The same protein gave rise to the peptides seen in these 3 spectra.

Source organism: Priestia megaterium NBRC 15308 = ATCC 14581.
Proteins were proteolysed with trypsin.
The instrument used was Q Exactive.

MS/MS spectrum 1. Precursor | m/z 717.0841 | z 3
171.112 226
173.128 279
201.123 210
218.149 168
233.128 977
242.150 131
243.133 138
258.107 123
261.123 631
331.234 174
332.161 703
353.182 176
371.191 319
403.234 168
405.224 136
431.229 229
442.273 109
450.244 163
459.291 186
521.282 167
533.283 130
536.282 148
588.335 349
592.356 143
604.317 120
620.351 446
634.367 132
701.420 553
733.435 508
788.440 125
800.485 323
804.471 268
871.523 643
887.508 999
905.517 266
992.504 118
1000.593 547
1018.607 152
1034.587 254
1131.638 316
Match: VALAGAHIATIPYAVIEQLAK (prob. 98%)
Fragment ions: b2 (171.112) | y2-NH3 (201.123) | y2 (218.149) | int. PY-CO (233.128) | int. QL (242.150) | int. IE (243.133) | int. EQ (258.107) | int. PY (261.123) | y3 (331.234) | int. PYA (332.161) | int. IEQ-H2O (353.182) | int. IEQ (371.191) | int. PYAV (431.229) | y4 (459.291) | y5 (588.335) | a7 (592.356) | b7 (620.351) | y6 (701.420) | b8 (733.435) | y7 (800.485) | b9 (804.471) | y8 (871.523) | b10-H2O (887.508) | b10 (905.517) | b11-H2O (1000.593) | b11 (1018.607) | y9 (1034.587) | y10 (1131.638)

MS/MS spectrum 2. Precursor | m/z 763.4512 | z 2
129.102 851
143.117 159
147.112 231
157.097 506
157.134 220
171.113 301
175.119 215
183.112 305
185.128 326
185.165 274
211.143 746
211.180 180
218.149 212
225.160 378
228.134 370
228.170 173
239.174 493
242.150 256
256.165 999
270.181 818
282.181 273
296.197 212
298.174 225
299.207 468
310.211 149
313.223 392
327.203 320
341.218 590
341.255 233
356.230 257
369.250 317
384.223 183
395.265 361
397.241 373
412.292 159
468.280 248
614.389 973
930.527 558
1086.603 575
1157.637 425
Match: VGVLAGVTTNPSLVAK (prob. 99%)
Fragment ions: a2 (129.102) | y1 (147.112) | b2 (157.097) | y2 (218.149) | int. AGV (228.134) | a3 (228.170) | int. LAG (242.150) | b3 (256.165) | int. GVL (270.181) | int. PSL (298.174) | y3-H2O (299.207) | int. GVLA (341.218) | a4 (341.255) | b4 (369.250) | int. PSLV (397.241) | y4-H2O (412.292) | int. PSLVA (468.280) | y6 (614.389) | y9 (930.527) | y11 (1086.603) | y12 (1157.637)

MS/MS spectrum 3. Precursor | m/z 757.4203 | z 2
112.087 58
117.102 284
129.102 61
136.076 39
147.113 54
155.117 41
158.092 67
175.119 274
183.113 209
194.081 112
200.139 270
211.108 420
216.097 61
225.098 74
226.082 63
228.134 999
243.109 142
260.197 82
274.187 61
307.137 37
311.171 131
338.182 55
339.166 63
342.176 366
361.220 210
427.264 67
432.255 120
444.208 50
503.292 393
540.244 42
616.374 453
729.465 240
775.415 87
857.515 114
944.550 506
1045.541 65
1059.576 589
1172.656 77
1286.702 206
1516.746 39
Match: VQNIDSQIIAASVR (prob. 99%)
Fragment ions: R-NH3 immonium (112.087) | y1-NH3 (158.092) | y1 (175.119) | a2 (200.139) | b2-NH3 (211.108) | int. SQ (216.097) | b2 (228.134) | int. QN (243.109) | y2 (274.187) | b3 (342.176) | y3 (361.220) | y4 (432.255) | int. IDSQ (444.208) | y5 (503.292) | y6 (616.374) | y7 (729.465) | y8 (857.515) | y9 (944.550) | y10 (1059.576) | y11 (1172.656) | y12 (1286.702)

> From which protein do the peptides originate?
Probable transaldolase (fsa, A0A0B6AN70).

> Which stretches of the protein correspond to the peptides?
VGVLAGVTTNPSLVAK (19-34), VQNIDSQIIAASVR (160-173), VALAGAHIATIPYAVIEQLAK (181-201).

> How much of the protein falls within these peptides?
51 of 222 residues (23%).